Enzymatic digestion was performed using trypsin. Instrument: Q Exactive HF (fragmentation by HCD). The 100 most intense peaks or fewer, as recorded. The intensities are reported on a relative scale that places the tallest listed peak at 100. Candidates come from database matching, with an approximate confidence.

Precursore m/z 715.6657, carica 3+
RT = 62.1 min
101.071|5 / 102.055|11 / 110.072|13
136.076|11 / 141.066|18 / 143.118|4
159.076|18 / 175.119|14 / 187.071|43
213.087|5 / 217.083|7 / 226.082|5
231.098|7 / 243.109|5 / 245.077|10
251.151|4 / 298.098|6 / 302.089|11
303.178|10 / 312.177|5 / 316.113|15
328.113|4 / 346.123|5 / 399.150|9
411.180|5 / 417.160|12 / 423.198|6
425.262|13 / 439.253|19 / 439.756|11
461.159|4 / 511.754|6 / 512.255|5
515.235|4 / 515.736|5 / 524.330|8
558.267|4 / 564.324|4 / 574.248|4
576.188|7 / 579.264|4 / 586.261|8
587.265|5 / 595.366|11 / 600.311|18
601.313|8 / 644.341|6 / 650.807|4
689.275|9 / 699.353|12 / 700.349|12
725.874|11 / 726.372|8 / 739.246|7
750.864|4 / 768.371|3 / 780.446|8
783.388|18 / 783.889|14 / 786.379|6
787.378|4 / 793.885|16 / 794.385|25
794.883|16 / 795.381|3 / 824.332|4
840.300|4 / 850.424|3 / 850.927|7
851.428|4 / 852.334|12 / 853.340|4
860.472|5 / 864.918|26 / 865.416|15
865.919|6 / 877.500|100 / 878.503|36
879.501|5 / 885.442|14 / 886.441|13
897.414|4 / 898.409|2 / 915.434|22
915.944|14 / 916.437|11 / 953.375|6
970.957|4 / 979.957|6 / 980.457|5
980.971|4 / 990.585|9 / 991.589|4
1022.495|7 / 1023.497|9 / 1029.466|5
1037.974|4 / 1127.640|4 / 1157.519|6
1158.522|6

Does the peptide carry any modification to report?
Yes: carbamidomethylation on C8.

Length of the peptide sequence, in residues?
Residue count: 18.

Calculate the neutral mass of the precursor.
M = (m/z − 1.00728) × 3 = 2143.975 Da.

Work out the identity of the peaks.
175.119	y1
312.177	y2
425.262	y3
524.330	y4
595.366	y5
780.446	y7
877.500	y8
439.253	y8(2+)
990.585	y9
1127.640	y10
564.324	y10(2+)
644.341	y11(2+)
725.874	y12(2+)
783.388	y13(2+)
864.918	y14(2+)
915.434	y15(2+)
979.957	y16(2+)
187.071	b2
316.113	b3
417.160	b4
860.472	y8-17
970.957	y16-18(2+)
399.150	b4-18
840.300	b7-18
159.076	a2
213.087	internal ET-18
217.083	internal DE-28
231.098	internal ET
245.077	internal DE
251.151	internal HI
298.098	internal C(cam)H
328.113	internal DET-18
346.123	internal DET
411.180	internal C(cam)HI
461.159	internal YC(cam)H
576.188	internal DYC(cam)H
101.071	imm(Q)
102.055	imm(E)
110.072	imm(H)
136.076	imm(Y)
439.756	y8(2+) M+1
726.372	y12(2+) M+1
783.889	y13(2+) M+1
865.416	y14(2+) M+1
865.919	y14(2+) M+2
878.503	y8 M+1
879.501	y8 M+2
915.944	y15(2+) M+1
980.457	y16(2+) M+1
991.589	y9 M+1

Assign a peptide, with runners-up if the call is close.
ADETYDYC(cam)HIPGQAVLHR
How sure: 0.99

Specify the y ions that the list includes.
y1, y2, y3, y4, y5, y7, y8, y9, y10, y11, y12, y13, y14, y15 and y16.

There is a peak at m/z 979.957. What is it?
m/z 979.957 is y16(2+): the last 16 residues (ETYDYCHIPGQAVLHR), charge 2+.